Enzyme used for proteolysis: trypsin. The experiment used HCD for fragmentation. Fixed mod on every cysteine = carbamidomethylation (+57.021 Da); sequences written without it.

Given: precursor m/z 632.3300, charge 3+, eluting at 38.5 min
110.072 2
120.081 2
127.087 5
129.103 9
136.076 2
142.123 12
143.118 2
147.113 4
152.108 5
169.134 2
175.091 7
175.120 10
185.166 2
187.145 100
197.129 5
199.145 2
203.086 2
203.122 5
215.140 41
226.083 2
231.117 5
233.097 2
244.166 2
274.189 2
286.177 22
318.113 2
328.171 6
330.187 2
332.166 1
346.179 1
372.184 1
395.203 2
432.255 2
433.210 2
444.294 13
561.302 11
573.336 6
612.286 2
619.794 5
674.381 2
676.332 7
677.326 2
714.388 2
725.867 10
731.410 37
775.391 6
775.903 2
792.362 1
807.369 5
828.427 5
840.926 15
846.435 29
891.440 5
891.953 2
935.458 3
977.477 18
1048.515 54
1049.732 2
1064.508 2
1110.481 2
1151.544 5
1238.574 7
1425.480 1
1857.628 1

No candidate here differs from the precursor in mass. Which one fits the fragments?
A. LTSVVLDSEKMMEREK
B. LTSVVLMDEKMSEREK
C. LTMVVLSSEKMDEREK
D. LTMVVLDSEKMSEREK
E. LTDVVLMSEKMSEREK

Best fit: C

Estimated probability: 0.99
Marked peaks:
ion	m/z
a2	187.15
b2	215.14
y14(2+)	840.93
y4	561.30
y12(2+)	725.87
y1-H2O	129.10
y5	676.33
y10	1238.57
b3-H2O	328.17
y13(2+)	775.39
int MV-CO	203.12
int MV	231.12
y9	1151.54
y6	807.37
y15(2+)	891.44
b2-H2O	197.13
y10(2+)	619.79
y1	147.11
y7	935.46
int MVV	330.19
int TM	233.10
y3	432.26
y8	1064.51
int VV	199.15
int TMV	332.17
b3	346.18